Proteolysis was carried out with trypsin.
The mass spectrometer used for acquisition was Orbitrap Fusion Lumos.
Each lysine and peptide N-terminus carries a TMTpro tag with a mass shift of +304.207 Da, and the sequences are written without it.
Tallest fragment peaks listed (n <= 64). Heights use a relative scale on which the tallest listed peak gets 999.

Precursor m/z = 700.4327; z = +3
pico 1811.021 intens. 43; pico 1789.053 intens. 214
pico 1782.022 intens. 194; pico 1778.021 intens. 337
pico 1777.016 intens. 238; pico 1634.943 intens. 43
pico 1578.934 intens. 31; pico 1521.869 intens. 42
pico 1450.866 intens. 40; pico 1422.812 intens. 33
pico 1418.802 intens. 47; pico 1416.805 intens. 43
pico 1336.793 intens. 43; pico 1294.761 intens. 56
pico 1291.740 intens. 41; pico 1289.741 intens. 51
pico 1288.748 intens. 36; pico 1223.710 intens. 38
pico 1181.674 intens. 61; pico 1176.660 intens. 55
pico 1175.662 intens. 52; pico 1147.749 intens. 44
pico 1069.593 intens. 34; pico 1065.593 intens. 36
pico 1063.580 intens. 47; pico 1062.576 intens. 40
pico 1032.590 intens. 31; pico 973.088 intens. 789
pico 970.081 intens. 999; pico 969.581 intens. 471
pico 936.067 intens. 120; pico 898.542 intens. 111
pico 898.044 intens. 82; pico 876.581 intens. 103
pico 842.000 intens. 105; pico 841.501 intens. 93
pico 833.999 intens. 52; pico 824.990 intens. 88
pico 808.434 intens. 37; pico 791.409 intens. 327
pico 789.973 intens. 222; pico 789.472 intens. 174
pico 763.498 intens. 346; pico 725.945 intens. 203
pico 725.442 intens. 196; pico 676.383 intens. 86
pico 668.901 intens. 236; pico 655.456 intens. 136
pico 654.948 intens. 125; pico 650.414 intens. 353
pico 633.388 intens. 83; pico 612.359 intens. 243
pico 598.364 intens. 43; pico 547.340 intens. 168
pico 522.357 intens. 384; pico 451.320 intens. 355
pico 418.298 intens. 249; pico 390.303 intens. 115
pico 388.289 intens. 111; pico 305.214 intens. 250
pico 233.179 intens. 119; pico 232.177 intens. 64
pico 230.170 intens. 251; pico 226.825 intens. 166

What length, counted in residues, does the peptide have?
10 residues.

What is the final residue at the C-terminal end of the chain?
K (lysine).

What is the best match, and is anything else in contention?
IEEDKILQAK [high]

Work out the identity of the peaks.
  451.320 y1
  522.357 y2
  650.414 y3
  763.498 y4
  876.581 y5
  654.948 y6^2
  841.501 y9^2
  418.298 b1
  547.340 b2
  676.383 b3
  791.409 b4
  1223.710 b5
  612.359 b5^2
  1336.793 b6
  668.901 b6^2
  725.442 b7^2
  789.472 b8^2
  824.990 b9^2
  633.388 y3-NH3
  390.303 a1
  305.214 cleaved tag
  655.456 y6^2 isotope
  725.945 b7^2 isotope
  789.973 b8^2 isotope
  842.000 y9^2 isotope